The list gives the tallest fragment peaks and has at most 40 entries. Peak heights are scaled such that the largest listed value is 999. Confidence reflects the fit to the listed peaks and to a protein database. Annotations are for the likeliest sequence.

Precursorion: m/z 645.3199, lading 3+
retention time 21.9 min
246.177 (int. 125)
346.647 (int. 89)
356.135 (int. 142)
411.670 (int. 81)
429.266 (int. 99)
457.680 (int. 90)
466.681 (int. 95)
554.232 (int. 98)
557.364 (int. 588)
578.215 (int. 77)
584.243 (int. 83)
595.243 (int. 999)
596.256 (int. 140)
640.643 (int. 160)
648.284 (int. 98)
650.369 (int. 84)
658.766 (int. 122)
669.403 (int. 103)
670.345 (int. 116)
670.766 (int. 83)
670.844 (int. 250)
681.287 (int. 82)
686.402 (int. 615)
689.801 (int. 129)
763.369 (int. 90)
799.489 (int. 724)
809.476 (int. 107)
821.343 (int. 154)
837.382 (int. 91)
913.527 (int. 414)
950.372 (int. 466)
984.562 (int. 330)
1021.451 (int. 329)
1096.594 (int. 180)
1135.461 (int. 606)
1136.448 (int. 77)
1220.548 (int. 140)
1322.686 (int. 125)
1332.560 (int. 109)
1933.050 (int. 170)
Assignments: 246.177: y2, 557.364: y5, 686.402: y6, 799.489: y7, 913.527: y8, 984.562: y9, 670.345: y12++, 595.243: b5, 346.647: b6++, 821.343: b7, 950.372: b8, 1135.461: b10, 1096.594: y10-NH3, 1322.686: y12-NH3, 578.215: b5-NH3, 466.681: b8-H2O++
ID: EEHAQPEEANLEPTLVK - 0.99
Chemical formula: C83H132N22O31
Monoisotopic mass: 1932.9429 Da
Precursor error: -2.6 ppm
Matched intensity: 66%
Cleavages seen: 9 of 16
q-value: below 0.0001
From protein: Altered inheritance of mitochondria protein 21 (PDIGIT_LOCUS13739, A0A9W4USB4)
Position in protein: 894-910
Organism: Periconia digitata
Precursor neutral mass: 1932.938 Da
Order taken from the database: E1-Q5, P13-L15, V16-K17

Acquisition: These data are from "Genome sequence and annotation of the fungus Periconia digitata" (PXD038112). This sample is of Periconia digitata origin. Sample details: strain: Y3 (CNCM I-4278); material: mycelium. The protein sample was treated with trypsin for digestion. Acquisition instrument: timsTOF Pro.